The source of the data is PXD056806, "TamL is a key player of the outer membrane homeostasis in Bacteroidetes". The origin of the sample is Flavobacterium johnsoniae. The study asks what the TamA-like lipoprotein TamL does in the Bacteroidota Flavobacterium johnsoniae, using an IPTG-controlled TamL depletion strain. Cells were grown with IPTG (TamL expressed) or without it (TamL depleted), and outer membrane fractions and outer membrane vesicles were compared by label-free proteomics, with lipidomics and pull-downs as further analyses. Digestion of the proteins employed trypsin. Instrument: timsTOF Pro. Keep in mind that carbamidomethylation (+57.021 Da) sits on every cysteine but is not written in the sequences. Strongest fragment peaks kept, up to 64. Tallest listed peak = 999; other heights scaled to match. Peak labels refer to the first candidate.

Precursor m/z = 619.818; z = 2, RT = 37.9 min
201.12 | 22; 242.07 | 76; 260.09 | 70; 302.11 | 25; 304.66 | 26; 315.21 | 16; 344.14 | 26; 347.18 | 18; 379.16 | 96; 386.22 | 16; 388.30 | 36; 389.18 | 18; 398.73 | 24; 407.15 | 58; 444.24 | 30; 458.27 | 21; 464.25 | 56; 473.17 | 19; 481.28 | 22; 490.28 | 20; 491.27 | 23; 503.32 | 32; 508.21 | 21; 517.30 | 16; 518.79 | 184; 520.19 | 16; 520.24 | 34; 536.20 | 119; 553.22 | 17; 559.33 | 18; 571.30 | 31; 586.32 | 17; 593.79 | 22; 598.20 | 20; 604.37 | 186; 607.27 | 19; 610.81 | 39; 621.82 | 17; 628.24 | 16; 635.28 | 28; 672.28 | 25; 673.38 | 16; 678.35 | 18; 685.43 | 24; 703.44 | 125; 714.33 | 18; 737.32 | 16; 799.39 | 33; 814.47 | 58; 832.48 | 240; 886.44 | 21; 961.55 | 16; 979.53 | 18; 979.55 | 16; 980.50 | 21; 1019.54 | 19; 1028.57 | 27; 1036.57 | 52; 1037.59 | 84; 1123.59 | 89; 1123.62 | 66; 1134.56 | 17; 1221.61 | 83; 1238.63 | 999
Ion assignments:
388.30: y3
503.32: y4
604.37: y5
703.44: y6
832.48: y7
979.55: y8
490.28: y8^2
1036.57: y9
518.79: y9^2
1123.59: y10
260.09: b3
407.15: b4
536.20: b5
635.28: b6
685.43: y6-18
814.47: y7-18
961.55: y8-18
481.28: y8-18^2
1019.54: y9-17
242.07: b3-18
379.16: a4
508.21: a5
610.81: p-18^2
1238.63: p
201.12: internal VT
Candidate: DSGFEVTDKIK 99%
Modified residues: none
Backbone bonds with an ion: 8 of 10
Species: Flavobacterium johnsoniae
Neutral mass: 1237.621 Da
Order not shown by the fragments: K9-K11